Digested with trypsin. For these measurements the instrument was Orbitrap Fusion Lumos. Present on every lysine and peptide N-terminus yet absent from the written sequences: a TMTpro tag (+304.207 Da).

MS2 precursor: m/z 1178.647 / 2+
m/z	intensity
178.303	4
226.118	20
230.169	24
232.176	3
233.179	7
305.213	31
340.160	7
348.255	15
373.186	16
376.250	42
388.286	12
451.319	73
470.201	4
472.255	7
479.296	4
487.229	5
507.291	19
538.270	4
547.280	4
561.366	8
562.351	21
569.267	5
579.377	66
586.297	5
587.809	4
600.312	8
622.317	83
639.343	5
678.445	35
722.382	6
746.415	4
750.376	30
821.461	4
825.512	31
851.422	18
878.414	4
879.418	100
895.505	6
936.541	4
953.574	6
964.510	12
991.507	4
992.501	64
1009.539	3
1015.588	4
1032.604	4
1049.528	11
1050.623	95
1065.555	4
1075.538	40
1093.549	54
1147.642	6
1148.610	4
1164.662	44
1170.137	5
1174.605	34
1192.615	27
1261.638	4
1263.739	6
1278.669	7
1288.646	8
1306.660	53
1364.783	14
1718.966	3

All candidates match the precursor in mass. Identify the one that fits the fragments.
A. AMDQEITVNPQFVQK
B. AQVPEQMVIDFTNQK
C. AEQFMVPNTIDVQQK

The answer is A. b and y ions that find a matching peak: 18 for A, 3 for B and 3 for C.

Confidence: confident
Explained peaks: 451.319 y1+, 579.377 y2+, 678.445 y3+, 825.512 y4+, 953.574 y5+, 1050.623 y6+, 1164.662 y7+, 1263.739 y8+, 1364.783 y9+, 376.250 b1+, 507.291 b2+, 622.317 b3+, 750.376 b4+, 879.418 b5+, 992.501 b6+, 1093.549 b7+, 1192.615 b8+, 1306.660 b9+, 561.366 y2-H2O+, 562.351 y2-NH3+, 936.541 y5-NH3+, 1147.642 y7-NH3+, 1075.538 b7-H2O+, 1174.605 b8-H2O+, 1288.646 b9-H2O+, 348.255 a1+, 479.296 a2+, 722.382 a4+, 851.422 a5+, 964.510 a6+, 1065.555 a7+, 1278.669 a9+, 1170.137 precursor-NH3++, 226.118 int(PQ), 340.160 int(NPQ), 373.186 int(PQF), 472.255 int(PQFV), 487.229 int(NPQF), 600.312 int(PQFVQ), 305.213 intact tag